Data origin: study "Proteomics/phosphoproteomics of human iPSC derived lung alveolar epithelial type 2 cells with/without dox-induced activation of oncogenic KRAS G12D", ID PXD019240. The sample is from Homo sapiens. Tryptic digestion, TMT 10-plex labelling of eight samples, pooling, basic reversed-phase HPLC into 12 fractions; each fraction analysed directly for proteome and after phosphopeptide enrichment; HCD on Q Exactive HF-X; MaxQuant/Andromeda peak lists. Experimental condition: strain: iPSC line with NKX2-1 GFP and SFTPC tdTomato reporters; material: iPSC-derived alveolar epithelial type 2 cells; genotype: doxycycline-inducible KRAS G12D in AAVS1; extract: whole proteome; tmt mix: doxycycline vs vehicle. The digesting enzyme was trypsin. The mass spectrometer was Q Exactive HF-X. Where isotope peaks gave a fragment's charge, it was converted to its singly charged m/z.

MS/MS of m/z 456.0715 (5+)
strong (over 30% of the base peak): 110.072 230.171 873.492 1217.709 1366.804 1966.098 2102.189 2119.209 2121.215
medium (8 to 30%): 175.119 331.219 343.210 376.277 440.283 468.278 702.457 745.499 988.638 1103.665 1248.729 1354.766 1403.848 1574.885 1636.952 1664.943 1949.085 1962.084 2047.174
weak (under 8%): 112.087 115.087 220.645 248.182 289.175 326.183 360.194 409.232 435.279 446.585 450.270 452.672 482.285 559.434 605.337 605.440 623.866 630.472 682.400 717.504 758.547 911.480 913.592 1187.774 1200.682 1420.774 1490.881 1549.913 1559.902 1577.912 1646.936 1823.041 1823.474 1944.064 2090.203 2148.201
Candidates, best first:
* (tmt)-K(tmt)DAGK(tmt)TDSSSLRPAR | secure
Molecular formula: C88[13C]12H173N26[15N]3O30 | Precursor mass error: -0.2 ppm | Matched intensity: 33% | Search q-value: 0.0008 | Measured neutral mass: 2275.321 Da | Residues whose order the peaks leave open: K1-D2, A3-K5, T6-D7, L11-R12, P13-A14
Peak identities:
230.171: cleaved tag
873.492: y8
1403.848: b7
343.210: y3
702.457: b2
175.119: y1
745.499: a3
1574.885: y13
1636.952: a10
1664.943: b10
1577.912: b9
1646.936: b10-H2O
559.434: a1
326.183: y3-NH3
1490.881: b8
1549.913: a9
112.087: immonium R-NH3
682.400: y6-NH3
1559.902: b9-H2O
482.285: y4-NH3
1187.774: b5
452.672: precursor-NH3^5